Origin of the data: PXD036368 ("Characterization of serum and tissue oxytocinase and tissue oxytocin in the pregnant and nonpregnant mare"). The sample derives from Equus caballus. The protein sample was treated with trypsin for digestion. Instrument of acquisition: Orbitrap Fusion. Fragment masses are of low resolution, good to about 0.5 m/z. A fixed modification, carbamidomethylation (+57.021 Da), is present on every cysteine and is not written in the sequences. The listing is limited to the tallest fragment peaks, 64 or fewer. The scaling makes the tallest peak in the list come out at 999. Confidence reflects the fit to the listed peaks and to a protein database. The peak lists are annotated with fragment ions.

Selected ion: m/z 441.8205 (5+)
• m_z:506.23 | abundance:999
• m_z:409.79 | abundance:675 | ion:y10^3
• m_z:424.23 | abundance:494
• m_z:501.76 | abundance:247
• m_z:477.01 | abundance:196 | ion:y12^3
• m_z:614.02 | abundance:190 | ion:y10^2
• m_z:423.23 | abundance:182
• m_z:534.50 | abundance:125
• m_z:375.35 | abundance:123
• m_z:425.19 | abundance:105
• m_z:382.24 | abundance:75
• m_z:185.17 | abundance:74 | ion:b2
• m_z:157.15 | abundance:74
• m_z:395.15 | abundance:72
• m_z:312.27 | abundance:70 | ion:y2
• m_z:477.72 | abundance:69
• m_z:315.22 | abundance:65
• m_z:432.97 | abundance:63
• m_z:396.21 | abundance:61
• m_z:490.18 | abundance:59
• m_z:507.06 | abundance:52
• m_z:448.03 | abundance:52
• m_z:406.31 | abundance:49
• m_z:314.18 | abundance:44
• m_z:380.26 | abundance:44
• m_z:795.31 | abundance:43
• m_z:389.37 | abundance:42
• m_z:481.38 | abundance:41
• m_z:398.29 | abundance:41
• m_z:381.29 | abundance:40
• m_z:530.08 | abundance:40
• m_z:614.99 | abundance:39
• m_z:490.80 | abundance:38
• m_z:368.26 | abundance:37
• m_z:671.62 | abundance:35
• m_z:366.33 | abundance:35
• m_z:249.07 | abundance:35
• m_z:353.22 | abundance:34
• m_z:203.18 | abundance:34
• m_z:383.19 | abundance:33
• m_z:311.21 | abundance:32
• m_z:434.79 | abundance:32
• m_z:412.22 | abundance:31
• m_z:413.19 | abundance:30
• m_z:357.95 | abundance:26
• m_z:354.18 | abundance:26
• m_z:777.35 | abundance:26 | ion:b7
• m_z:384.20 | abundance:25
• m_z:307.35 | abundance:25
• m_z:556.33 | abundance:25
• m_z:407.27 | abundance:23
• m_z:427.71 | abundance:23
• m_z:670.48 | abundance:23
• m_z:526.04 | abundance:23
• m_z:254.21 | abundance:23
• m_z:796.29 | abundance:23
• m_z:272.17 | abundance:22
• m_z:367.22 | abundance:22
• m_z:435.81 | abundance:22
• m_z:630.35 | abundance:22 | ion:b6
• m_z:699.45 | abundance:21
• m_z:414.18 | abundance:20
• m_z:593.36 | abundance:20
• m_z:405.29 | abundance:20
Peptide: ALDKDSFSDPYAHVSFLHR
Match probability: 99%
Modified residues: none | Formula: C100H145N27O30 | Theoretical neutral mass: 2204.0651 Da | Mass error: +0.5 ppm | Intensity explained: 23% | Source protein: Myoferlin (MYOF, A0A9L0RZW6) | Taxon: Equus caballus | Residues whose order the peaks leave open: A1-L2, D3-S6, S8-D9, P10-L17, H18-R19